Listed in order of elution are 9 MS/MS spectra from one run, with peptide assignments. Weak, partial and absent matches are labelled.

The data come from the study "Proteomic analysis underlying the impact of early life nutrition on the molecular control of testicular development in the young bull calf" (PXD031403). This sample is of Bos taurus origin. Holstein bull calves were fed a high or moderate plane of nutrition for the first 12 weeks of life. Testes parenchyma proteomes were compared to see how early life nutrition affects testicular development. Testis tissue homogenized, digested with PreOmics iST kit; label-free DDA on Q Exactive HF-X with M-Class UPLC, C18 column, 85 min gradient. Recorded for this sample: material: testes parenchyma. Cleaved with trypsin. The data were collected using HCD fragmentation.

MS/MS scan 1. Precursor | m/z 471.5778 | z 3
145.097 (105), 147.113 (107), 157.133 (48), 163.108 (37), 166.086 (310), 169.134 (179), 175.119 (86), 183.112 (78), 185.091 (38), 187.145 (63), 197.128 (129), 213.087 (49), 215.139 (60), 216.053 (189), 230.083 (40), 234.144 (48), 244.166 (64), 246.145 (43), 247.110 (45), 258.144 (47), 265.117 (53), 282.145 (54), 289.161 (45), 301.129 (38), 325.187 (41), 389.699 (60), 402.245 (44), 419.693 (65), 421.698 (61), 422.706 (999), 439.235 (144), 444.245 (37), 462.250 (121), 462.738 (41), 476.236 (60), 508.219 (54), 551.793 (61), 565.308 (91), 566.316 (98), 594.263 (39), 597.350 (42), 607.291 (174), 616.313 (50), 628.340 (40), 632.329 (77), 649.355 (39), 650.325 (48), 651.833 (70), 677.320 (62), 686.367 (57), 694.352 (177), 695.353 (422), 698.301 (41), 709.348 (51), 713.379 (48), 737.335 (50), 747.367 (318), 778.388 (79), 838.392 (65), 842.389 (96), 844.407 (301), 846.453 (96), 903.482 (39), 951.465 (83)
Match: no reliable match

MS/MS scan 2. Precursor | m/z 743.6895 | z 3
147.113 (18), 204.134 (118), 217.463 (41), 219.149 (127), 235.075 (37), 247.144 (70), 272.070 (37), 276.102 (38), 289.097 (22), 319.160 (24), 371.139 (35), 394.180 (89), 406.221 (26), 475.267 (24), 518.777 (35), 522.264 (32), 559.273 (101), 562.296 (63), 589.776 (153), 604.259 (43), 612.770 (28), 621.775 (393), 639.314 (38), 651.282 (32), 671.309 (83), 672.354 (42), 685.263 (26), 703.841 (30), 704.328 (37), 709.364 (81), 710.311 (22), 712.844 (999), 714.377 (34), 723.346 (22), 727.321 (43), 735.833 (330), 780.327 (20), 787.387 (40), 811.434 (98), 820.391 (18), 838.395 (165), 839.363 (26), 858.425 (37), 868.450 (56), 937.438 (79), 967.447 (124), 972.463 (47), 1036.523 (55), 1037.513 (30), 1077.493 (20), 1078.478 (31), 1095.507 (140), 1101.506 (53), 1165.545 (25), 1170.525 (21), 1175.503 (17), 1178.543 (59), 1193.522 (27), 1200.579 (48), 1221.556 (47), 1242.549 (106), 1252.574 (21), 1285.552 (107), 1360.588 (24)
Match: GEGGPP(ox)GAAGPAGGSGPAGPP(ox)GP(ox)QGVK
Match confidence: 35%
Fragment ions:
147.113 18 y1
204.134 118 unassigned
217.463 41 unassigned
219.149 127 unassigned
235.075 37 unassigned
247.144 70 unassigned
272.070 37 unassigned
276.102 38 unassigned
289.097 22 unassigned
319.160 24 unassigned
371.139 35 unassigned
394.180 89 unassigned
406.221 26 y8^2
475.267 24 unassigned
518.777 35 y11^2
522.264 32 unassigned
559.273 101 unassigned
562.296 63 unassigned
589.776 153 unassigned
604.259 43 unassigned
612.770 28 unassigned
621.775 393 unassigned
639.314 38 y15-17^2
651.282 32 unassigned
671.309 83 unassigned
672.354 42 unassigned
685.263 26 unassigned
703.841 30 unassigned
704.328 37 unassigned
709.364 81 unassigned
710.311 22 b9
712.844 999 unassigned
714.377 34 y7
723.346 22 y17-17^2
727.321 43 unassigned
735.833 330 unassigned
780.327 20 unassigned
787.387 40 y19-17^2
811.434 98 y8
820.391 18 unassigned
838.395 165 unassigned
839.363 26 unassigned
858.425 37 unassigned
868.450 56 y9
937.438 79 unassigned
967.447 124 unassigned
972.463 47 unassigned
1036.523 55 unassigned
1037.513 30 unassigned
1077.493 20 unassigned
1078.478 31 unassigned
1095.507 140 unassigned
1101.506 53 unassigned
1165.545 25 unassigned
1170.525 21 unassigned
1175.503 17 b16-18
1178.543 59 unassigned
1193.522 27 b16
1200.579 48 unassigned
1221.556 47 unassigned
1242.549 106 unassigned
1252.574 21 unassigned
1285.552 107 unassigned
1360.588 24 unassigned

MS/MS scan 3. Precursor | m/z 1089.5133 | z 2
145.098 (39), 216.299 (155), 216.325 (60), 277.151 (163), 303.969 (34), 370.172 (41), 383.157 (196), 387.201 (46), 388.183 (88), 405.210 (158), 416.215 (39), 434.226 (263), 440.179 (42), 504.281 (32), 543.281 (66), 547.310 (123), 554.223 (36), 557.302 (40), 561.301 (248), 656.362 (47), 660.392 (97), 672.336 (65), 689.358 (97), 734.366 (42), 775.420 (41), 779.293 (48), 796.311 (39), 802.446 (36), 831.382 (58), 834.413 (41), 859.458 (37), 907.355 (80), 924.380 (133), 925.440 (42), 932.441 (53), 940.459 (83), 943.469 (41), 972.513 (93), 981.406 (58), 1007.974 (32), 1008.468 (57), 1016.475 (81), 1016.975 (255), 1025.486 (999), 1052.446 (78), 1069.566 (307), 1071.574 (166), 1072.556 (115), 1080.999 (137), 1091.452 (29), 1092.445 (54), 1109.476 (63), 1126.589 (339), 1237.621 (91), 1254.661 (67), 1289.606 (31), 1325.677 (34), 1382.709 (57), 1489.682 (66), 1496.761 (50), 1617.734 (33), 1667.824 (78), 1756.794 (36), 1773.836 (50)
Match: no peptide assigned

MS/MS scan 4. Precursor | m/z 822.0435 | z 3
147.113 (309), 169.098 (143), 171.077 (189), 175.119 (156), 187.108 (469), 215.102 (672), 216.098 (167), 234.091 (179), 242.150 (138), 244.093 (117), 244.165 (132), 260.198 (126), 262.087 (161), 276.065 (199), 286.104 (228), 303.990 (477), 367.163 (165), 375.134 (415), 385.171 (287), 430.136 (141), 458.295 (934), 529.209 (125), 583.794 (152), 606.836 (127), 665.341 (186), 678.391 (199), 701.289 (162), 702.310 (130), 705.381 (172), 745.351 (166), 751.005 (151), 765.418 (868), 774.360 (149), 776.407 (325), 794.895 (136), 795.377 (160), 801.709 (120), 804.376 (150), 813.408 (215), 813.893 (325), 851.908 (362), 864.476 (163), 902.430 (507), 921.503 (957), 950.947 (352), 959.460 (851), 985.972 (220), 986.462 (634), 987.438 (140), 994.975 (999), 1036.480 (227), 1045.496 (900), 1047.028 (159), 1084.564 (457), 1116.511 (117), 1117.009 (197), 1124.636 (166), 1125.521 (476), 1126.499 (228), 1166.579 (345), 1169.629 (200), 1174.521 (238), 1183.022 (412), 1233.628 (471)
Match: VDC(cam)TANTNTC(cam)N(deam)KYGVSGYPTLK
Match confidence: 75%
Close rivals: VDC(cam)TANTN(deam)TC(cam)NKYGVSGYPTLK - 20%
Same sequence; the site is what is uncertain.
Fragment ions (best match):
147.113 309 y1
169.098 143 unassigned
171.077 189 unassigned
175.119 156 unassigned
187.108 469 a2
215.102 672 b2
216.098 167 int(NT)
234.091 179 int(C(cam)T-28)
242.150 138 unassigned
244.093 117 unassigned
244.165 132 unassigned
260.198 126 y2
262.087 161 int(C(cam)T)
276.065 199 int(DC(cam))
286.104 228 unassigned
303.990 477 unassigned
367.163 165 unassigned
375.134 415 b3
385.171 287 unassigned
430.136 141 unassigned
458.295 934 y4
529.209 125 b5-18
583.794 152 unassigned
606.836 127 y11^2
665.341 186 unassigned
678.391 199 y6
701.289 162 unassigned
702.310 130 unassigned
705.381 172 unassigned
745.351 166 unassigned
751.005 151 unassigned
765.418 868 y7
774.360 149 unassigned
776.407 325 unassigned
794.895 136 y14^2
795.377 160 unassigned
801.709 120 unassigned
804.376 150 unassigned
813.408 215 unassigned
813.893 325 unassigned
851.908 362 y15^2
864.476 163 y8
902.430 507 y16^2
921.503 957 y9
950.947 352 y17-17^2
959.460 851 y17^2
985.972 220 y18-18^2
986.462 634 y18-17^2
987.438 140 unassigned
994.975 999 y18^2
1036.480 227 y19-18^2
1045.496 900 y19^2
1047.028 159 unassigned
1084.564 457 y10
1116.511 117 y20-18^2
1117.009 197 y20-17^2
1124.636 166 unassigned
1125.521 476 y20^2
1126.499 228 unassigned
1166.579 345 unassigned
1169.629 200 unassigned
1174.521 238 y21-17^2
1183.022 412 y21^2
1233.628 471 unassigned

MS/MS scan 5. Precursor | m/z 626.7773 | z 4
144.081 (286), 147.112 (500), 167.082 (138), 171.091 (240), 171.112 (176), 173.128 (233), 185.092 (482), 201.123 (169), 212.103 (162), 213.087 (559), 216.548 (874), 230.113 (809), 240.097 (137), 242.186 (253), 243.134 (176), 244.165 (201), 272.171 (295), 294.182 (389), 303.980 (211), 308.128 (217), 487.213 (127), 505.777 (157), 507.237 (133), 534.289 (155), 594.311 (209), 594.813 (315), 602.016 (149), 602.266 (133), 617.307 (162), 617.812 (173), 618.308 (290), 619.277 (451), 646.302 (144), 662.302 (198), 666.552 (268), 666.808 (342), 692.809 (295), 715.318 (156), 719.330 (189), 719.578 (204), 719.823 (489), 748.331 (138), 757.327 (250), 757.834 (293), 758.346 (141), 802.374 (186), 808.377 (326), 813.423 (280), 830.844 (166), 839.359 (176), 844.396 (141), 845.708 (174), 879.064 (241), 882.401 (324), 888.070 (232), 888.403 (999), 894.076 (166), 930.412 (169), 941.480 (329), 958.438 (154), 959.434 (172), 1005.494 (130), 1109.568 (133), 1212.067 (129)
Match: TPYHFPTM(ox)EFTEN(deam)NDRTVC(cam)K
Match confidence: 35%
Close rivals: TPYHFPTM(ox)EFTENN(deam)DRTVC(cam)K - 25%
Same sequence; the site is what is uncertain.
Fragment ions (best match):
144.081 286 unassigned
147.112 500 y1
167.082 138 unassigned
171.091 240 unassigned
171.112 176 a2
173.128 233 unassigned
185.092 482 unassigned
201.123 169 unassigned
212.103 162 unassigned
213.087 559 unassigned
216.548 874 unassigned
230.113 809 unassigned
240.097 137 unassigned
242.186 253 unassigned
243.134 176 unassigned
244.165 201 unassigned
272.171 295 unassigned
294.182 389 unassigned
303.980 211 unassigned
308.128 217 unassigned
487.213 127 b8-18^2
505.777 157 unassigned
507.237 133 unassigned
534.289 155 unassigned
594.311 209 unassigned
594.813 315 unassigned
602.016 149 unassigned
602.266 133 unassigned
617.307 162 unassigned
617.812 173 unassigned
618.308 290 unassigned
619.277 451 y10^2
646.302 144 b5
662.302 198 unassigned
666.552 268 unassigned
666.808 342 unassigned
692.809 295 y11^2
715.318 156 unassigned
719.330 189 unassigned
719.578 204 unassigned
719.823 489 unassigned
748.331 138 y12-18^2
757.327 250 y12^2
757.834 293 y12^2 13C
758.346 141 unassigned
802.374 186 unassigned
808.377 326 unassigned
813.423 280 unassigned
830.844 166 y13^2
839.359 176 unassigned
844.396 141 b7
845.708 174 unassigned
879.064 241 unassigned
882.401 324 unassigned
888.070 232 unassigned
888.403 999 unassigned
894.076 166 unassigned
930.412 169 unassigned
941.480 329 unassigned
958.438 154 unassigned
959.434 172 unassigned
1005.494 130 unassigned
1109.568 133 unassigned
1212.067 129 unassigned

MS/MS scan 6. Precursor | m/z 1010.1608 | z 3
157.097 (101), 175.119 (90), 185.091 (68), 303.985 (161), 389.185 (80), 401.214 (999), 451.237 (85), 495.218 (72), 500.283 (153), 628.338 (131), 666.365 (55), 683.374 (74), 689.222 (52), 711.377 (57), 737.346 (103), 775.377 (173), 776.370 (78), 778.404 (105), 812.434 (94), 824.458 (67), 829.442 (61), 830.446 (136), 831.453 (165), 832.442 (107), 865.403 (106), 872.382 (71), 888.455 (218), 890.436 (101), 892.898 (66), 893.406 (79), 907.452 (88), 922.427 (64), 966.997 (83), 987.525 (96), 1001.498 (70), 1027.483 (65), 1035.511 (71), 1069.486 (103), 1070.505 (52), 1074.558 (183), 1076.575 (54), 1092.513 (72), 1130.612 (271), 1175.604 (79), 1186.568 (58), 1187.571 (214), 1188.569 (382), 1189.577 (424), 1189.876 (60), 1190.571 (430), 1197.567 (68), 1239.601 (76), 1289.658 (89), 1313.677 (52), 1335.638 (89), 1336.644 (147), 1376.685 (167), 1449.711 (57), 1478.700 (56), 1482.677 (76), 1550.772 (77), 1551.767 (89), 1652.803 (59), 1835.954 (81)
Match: VAPPNADLEQGFQEGVSNTSVIM(ox)QVPER
Match confidence: 75%
Fragment ions:
157.097 101 unassigned
175.119 90 y1
185.091 68 unassigned
303.985 161 unassigned
389.185 80 int(IM(ox)Q)
401.214 999 y3
451.237 85 unassigned
495.218 72 int(PPNAD)
500.283 153 y4
628.338 131 y5
666.365 55 unassigned
683.374 74 unassigned
689.222 52 unassigned
711.377 57 y6-64
737.346 103 unassigned
775.377 173 y6
776.370 78 unassigned
778.404 105 b8
812.434 94 unassigned
824.458 67 y7-64
829.442 61 unassigned
830.446 136 unassigned
831.453 165 unassigned
832.442 107 unassigned
865.403 106 unassigned
872.382 71 unassigned
888.455 218 y7
890.436 101 b9-17
892.898 66 unassigned
893.406 79 unassigned
907.452 88 b9
922.427 64 unassigned
966.997 83 unassigned
987.525 96 y8
1001.498 70 unassigned
1027.483 65 unassigned
1035.511 71 b10
1069.486 103 unassigned
1070.505 52 unassigned
1074.558 183 y9
1076.575 54 unassigned
1092.513 72 b11
1130.612 271 unassigned
1175.604 79 y10
1186.568 58 unassigned
1187.571 214 unassigned
1188.569 382 unassigned
1189.577 424 unassigned
1189.876 60 unassigned
1190.571 430 unassigned
1197.567 68 unassigned
1239.601 76 b12
1289.658 89 y11
1313.677 52 unassigned
1335.638 89 unassigned
1336.644 147 unassigned
1376.685 167 y12
1449.711 57 unassigned
1478.700 56 b14-18
1482.677 76 unassigned
1550.772 77 unassigned
1551.767 89 unassigned
1652.803 59 b16
1835.954 81 unassigned

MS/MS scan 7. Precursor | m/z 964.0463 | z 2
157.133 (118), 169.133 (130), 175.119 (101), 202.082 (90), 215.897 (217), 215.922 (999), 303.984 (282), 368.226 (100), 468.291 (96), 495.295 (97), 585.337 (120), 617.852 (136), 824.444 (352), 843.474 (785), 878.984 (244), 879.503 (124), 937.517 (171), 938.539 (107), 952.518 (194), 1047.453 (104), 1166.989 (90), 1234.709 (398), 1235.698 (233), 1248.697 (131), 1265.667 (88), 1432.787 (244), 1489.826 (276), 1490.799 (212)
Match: VAAPVGPTPTVLPMGAPVPR
Match confidence: 90%
Theoretical neutral mass: 1926.0761 Da
Precursor mass error: +1.0 ppm
Bonds covered: 9 of 19
Fragment ions:
157.133 118 unassigned
169.133 130 unassigned
175.119 101 y1
202.082 90 unassigned
215.897 217 unassigned
215.922 999 unassigned
303.984 282 unassigned
368.226 100 unassigned
468.291 96 y4
495.295 97 b6
585.337 120 unassigned
617.852 136 y12^2
824.444 352 y8
843.474 785 y17^2
878.984 244 y18^2
879.503 124 unassigned
937.517 171 y9
938.539 107 unassigned
952.518 194 unassigned
1047.453 104 unassigned
1166.989 90 unassigned
1234.709 398 y12
1235.698 233 unassigned
1248.697 131 unassigned
1265.667 88 unassigned
1432.787 244 y14
1489.826 276 y15
1490.799 212 unassigned

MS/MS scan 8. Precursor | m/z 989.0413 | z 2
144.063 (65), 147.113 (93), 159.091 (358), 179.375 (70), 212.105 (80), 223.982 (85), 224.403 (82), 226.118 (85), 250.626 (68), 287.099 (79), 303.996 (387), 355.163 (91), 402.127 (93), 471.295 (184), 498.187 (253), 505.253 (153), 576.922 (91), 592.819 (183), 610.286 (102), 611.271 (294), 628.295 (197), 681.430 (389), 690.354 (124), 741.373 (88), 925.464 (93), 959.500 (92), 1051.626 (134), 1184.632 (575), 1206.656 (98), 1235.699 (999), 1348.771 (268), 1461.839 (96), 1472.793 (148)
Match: DNGDLILPSPSSVPLPQVK at M+1
Match confidence: 99%
Theoretical neutral mass: 1975.0626 Da
Bonds covered: 8 of 18
Fragment ions:
144.063 65 unassigned
147.113 93 y1
159.091 358 unassigned
179.375 70 unassigned
212.105 80 unassigned
223.982 85 unassigned
224.403 82 unassigned
226.118 85 int(PQ)
250.626 68 unassigned
287.099 79 b3
303.996 387 unassigned
355.163 91 unassigned
402.127 93 b4
471.295 184 y4
498.187 253 b5-17
505.253 153 unassigned
576.922 91 unassigned
592.819 183 unassigned
610.286 102 b6-18
611.271 294 b6-17
628.295 197 b6
681.430 389 y6
690.354 124 unassigned
741.373 88 b7
925.464 93 b9
959.500 92 unassigned
1051.626 134 y10
1184.632 575 unassigned
1206.656 98 unassigned
1235.699 999 y12
1348.771 268 y13
1461.839 96 unassigned
1472.793 148 unassigned

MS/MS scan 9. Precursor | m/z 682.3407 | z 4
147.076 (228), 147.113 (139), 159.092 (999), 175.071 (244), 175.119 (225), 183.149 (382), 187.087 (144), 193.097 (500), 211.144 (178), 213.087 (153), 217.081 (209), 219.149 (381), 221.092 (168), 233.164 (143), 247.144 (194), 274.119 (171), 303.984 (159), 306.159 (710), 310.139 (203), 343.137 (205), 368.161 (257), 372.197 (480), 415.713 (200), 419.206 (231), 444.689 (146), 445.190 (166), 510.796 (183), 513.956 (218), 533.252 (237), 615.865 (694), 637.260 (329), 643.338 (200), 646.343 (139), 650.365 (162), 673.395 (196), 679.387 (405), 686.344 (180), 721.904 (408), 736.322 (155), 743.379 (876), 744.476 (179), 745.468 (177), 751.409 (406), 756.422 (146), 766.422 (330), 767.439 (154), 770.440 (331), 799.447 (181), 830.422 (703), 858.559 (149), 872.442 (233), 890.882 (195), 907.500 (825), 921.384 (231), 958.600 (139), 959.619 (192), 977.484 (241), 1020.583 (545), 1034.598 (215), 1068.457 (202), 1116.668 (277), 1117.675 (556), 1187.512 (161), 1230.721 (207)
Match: SSWWAHVEM(ox)GPPDPILGVTEAFKR
Match confidence: 70%
Close rivals: SSWW(ox)AHVEMGPPDPILGVTEAFKR - 10%
Same sequence; the site is what is uncertain.
Fragment ions (best match):
147.076 228 a2
147.113 139 unassigned
159.092 999 imm W
175.071 244 b2
175.119 225 y1
183.149 382 unassigned
187.087 144 unassigned
193.097 500 unassigned
211.144 178 unassigned
213.087 153 unassigned
217.081 209 unassigned
219.149 381 unassigned
221.092 168 unassigned
233.164 143 unassigned
247.144 194 unassigned
274.119 171 unassigned
303.984 159 unassigned
306.159 710 unassigned
310.139 203 int(PPD)
343.137 205 b3-18
368.161 257 unassigned
372.197 480 unassigned
415.713 200 unassigned
419.206 231 unassigned
444.689 146 unassigned
445.190 166 unassigned
510.796 183 y9^2
513.956 218 y14^3
533.252 237 unassigned
615.865 694 y11^2
637.260 329 unassigned
643.338 200 unassigned
646.343 139 unassigned
650.365 162 y5
673.395 196 unassigned
679.387 405 unassigned
686.344 180 unassigned
721.904 408 y13^2
736.322 155 unassigned
743.379 876 unassigned
744.476 179 unassigned
745.468 177 unassigned
751.409 406 y6
756.422 146 unassigned
766.422 330 unassigned
767.439 154 unassigned
770.440 331 unassigned
799.447 181 unassigned
830.422 703 unassigned
858.559 149 unassigned
872.442 233 unassigned
890.882 195 unassigned
907.500 825 y8
921.384 231 unassigned
958.600 139 unassigned
959.619 192 unassigned
977.484 241 unassigned
1020.583 545 y9
1034.598 215 unassigned
1068.457 202 unassigned
1116.668 277 unassigned
1117.675 556 unassigned
1187.512 161 unassigned
1230.721 207 y11